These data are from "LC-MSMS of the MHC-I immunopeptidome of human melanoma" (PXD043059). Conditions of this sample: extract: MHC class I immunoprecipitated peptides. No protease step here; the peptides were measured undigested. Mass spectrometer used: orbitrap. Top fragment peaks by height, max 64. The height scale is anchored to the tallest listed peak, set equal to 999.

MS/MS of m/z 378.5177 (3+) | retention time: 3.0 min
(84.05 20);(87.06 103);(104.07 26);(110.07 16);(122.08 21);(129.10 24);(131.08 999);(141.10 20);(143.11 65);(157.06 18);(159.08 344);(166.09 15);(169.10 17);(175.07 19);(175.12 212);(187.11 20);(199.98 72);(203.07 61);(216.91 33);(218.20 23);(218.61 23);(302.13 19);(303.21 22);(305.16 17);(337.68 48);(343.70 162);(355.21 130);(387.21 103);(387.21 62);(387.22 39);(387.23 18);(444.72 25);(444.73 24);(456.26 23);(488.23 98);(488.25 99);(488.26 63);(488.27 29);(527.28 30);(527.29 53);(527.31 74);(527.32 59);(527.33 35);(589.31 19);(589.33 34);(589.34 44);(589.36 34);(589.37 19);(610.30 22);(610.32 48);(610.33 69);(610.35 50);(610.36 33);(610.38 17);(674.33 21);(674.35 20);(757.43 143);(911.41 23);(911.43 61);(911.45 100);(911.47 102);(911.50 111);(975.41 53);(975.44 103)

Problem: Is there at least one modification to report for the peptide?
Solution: Yes. On the peptide: oxidation on M6.

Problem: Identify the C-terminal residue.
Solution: It is arginine (R).

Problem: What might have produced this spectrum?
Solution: SASDVM(ox)SHKR
Confidence in the match: very strong, 99%

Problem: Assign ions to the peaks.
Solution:
- 175.12: y1 +R
- 303.21: y2 +K
- 527.31: y4 +SH
- 674.35: y5 +M(ox)
- 337.68: y5^2
- 387.21: y6^2 +V
- 444.73: y7^2 +D
- 488.23: y8^2 +S
- 159.08: b2 +SA
- 610.35: y5-CH4SO
- 355.21: y6-CH4SO^2
- 911.47: y8-CH4SO
- 131.08: a2
- 175.07: internal SD-CO
- 203.07: internal SD
- 110.07: imm(H)

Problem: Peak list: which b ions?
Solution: b2.

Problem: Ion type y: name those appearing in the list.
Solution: y1, y2, y4, y5, y6, y7 and y8.